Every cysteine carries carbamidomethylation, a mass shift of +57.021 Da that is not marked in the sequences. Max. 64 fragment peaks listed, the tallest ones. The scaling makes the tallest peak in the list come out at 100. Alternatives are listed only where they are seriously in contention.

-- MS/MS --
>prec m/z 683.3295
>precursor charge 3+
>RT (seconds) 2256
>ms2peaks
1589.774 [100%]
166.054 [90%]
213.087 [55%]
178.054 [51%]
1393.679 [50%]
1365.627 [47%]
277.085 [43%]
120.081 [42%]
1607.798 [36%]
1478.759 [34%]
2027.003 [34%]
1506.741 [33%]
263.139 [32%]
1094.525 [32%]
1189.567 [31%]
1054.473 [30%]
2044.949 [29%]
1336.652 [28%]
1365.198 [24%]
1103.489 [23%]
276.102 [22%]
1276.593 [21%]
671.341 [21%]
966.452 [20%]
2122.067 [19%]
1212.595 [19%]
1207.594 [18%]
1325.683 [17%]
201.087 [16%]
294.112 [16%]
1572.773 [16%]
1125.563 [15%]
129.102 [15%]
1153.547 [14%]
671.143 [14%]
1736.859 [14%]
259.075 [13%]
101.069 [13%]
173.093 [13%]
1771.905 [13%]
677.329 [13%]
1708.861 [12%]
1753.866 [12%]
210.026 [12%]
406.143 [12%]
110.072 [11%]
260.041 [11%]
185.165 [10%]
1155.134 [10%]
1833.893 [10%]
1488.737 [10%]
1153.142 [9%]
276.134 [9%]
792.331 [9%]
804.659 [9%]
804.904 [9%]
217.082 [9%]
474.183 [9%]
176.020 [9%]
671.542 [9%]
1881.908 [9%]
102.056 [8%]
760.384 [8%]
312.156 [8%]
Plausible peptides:
#1 DTQEKLNHQLEGLTFQM[+15.9949] [0.99]
Molecular formula: C87H138N24O31S
Precursor mass error: -0.7 ppm
Explained intensity: 36%
Bonds covered: 9 of 16
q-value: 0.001
Protein match: Apolipoprotein A-IV (APOA4, P06727)
Species: Homo sapiens
Assigned peaks: y1 (166.054) | y2 (294.112) | b2 (217.082) | b4 (474.183) | b9 (1094.525) | b11 (1336.652) | b12 (1393.679) | b13 (1506.741) | b14 (1607.798) | y2-H2O (276.102) | y2-NH3 (277.085) | b13-H2O (1488.737) | b15-H2O (1736.859) | a13 (1478.759) | parent-H2O(3+) (677.329) | internal FQ (276.134) | imm E (102.056) | imm H (110.072) | imm F (120.081)

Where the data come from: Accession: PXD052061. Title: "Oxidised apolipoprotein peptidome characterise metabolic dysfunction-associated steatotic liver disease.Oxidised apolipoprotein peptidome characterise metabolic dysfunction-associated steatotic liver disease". Derived from Homo sapiens. The sample: material: serum. Digestion: none; peptides measured without protease treatment. The peptides were measured on Q Exactive.